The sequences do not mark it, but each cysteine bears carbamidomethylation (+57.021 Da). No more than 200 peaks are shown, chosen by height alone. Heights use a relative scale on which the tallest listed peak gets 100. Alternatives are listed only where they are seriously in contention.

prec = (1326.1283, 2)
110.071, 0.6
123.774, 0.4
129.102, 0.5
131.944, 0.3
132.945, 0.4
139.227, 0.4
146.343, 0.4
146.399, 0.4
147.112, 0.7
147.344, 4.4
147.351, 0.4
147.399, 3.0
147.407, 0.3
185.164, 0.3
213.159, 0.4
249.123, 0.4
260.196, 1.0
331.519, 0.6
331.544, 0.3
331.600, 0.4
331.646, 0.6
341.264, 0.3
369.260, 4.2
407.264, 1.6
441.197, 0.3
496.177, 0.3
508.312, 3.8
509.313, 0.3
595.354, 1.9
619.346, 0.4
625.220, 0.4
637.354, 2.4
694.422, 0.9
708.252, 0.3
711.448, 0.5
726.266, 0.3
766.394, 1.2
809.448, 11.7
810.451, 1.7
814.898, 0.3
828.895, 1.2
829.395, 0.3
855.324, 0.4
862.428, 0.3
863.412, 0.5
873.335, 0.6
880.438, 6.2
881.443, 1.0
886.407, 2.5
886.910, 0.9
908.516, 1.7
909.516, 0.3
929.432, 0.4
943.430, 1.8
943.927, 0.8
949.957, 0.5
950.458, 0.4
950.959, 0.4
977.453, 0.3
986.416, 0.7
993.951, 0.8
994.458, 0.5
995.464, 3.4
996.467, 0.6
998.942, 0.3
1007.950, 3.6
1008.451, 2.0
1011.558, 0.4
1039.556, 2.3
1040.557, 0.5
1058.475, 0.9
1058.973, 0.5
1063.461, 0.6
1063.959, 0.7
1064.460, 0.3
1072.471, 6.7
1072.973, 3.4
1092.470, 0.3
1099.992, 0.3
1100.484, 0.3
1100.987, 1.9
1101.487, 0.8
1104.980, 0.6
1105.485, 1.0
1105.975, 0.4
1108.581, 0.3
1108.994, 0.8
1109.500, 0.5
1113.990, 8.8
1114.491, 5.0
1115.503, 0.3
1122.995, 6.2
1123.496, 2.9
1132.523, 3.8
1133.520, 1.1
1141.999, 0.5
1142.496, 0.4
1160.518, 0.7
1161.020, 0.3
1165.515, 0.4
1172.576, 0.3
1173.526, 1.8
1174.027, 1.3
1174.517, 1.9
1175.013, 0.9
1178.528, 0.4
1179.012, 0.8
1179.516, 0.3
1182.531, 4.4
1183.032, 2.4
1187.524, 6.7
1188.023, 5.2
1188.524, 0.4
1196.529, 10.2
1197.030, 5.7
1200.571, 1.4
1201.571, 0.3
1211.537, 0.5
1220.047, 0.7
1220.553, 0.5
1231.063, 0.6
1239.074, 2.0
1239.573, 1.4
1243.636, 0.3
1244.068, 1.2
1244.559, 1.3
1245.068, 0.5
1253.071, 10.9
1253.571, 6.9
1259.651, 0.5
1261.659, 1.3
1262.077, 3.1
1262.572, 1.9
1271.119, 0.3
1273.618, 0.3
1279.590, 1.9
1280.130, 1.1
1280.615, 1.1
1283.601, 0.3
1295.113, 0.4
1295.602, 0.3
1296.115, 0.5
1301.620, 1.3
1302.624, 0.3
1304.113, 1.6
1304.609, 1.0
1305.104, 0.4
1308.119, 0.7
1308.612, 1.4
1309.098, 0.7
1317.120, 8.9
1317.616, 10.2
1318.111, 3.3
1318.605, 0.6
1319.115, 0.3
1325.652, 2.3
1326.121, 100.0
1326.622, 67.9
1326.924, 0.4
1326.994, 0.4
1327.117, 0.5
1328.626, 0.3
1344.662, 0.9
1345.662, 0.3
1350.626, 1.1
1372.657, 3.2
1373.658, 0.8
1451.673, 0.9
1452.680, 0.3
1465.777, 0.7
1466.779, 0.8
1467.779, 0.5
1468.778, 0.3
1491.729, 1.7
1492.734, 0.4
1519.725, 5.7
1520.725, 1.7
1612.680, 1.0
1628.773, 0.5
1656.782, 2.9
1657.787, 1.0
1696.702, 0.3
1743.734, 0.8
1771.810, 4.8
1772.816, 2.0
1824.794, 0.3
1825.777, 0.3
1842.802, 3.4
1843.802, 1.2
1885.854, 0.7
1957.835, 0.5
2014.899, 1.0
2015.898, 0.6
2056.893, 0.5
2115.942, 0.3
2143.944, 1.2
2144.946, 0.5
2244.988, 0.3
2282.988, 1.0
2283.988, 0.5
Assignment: unassigned
Observed mass: 2650.242 Da

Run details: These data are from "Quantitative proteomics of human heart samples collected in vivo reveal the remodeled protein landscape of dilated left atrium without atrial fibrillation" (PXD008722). Sample species: Homo sapiens. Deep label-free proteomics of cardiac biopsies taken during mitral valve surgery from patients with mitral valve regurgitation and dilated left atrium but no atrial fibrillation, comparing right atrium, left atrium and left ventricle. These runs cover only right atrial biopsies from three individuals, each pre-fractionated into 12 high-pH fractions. Experimental condition: material: right atrium biopsy; clinical group: mitral valve regurgitation; fraction: 12. The proteins underwent trypsin digestion. Precursors were fragmented using HCD; instrument: Q Exactive.